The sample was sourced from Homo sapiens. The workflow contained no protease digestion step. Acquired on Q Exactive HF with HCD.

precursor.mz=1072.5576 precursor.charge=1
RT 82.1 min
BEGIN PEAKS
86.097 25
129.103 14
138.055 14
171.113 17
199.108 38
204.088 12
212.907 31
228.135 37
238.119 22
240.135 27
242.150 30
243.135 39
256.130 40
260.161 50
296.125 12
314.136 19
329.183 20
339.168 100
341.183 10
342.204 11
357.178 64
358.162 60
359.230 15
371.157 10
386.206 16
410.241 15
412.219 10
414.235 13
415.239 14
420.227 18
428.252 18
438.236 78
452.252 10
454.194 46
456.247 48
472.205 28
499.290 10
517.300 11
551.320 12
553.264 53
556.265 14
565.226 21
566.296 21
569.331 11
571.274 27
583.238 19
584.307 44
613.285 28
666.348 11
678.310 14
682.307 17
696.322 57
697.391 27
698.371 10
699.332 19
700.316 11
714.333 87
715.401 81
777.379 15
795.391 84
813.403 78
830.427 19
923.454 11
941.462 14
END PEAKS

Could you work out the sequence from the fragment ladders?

The neutral mass of the precursor (m/z 1072.5576, 1+) is 1071.550 Da.

y-ion ladder, read starting at the C-terminus, from H2O plus a proton (19.018):
y2 260.161: +241.143 = maybe L/I + Q; order not shown
y3 359.230: +99.069 = V
y5 517.300: +158.070 = maybe A + S, or G + T; order not shown
y7 715.401: +198.101 = maybe P + T; order not shown
y8 830.427: +115.026 = D
Between the last y ion and the whole peptide (MH+): 242.13 = maybe E + L/I, or K + N; order not shown

b fragments, read from the N-terminus, starting with one proton (1.007):
b2 243.135: +242.128 = maybe E + L/I, or K + N; order not shown
b3 358.162: +115.027 = D
b5 556.265: +198.103 = maybe P + T; order not shown
b6 613.285: +57.020 = G
b7 714.333: +101.048 = T
b8 813.403: +99.070 = V
b9 941.462: +128.059 = Q
Between the last b ion and the whole peptide (MH+ - H2O): 113.09 = L/I

These steps get as far as [242.128]D[198.103]GTVQL, leaving the gaps open. Each L may be isoleucine.

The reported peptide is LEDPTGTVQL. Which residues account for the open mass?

Gap 242.128 -> LE (242.127)
Gap 198.103 -> PT (198.100)
The whole peptide comes to 1071.545 Da, against 1071.550 measured.

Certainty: 0.99
Peak identities:
- y2, 260.16
- y3, 359.23
- y5, 517.30
- y7, 715.40
- y8, 830.43
- b2, 243.14
- b3, 358.16
- b5, 556.27
- b6, 613.29
- b7, 714.33
- b8, 813.40
- b9, 941.46
- y2-H2O, 242.15
- y5-H2O, 499.29
- y7-H2O, 697.39
- y7-NH3, 698.37
- b7-H2O, 696.32
- b8-H2O, 795.39
- b9-H2O, 923.45
- internal-PTG-H2O, 238.12
- internal-PTG, 256.13
- internal-DPT-H2O, 296.13
- internal-DPT, 314.14
- internal-TVQ, 329.18
- internal-PTGT, 357.18
- internal-DPTG, 371.16
- internal-GTVQ, 386.21
- internal-PTGTV, 456.25
- internal-PTGTVQ, 584.31
- imm(L/I), 86.10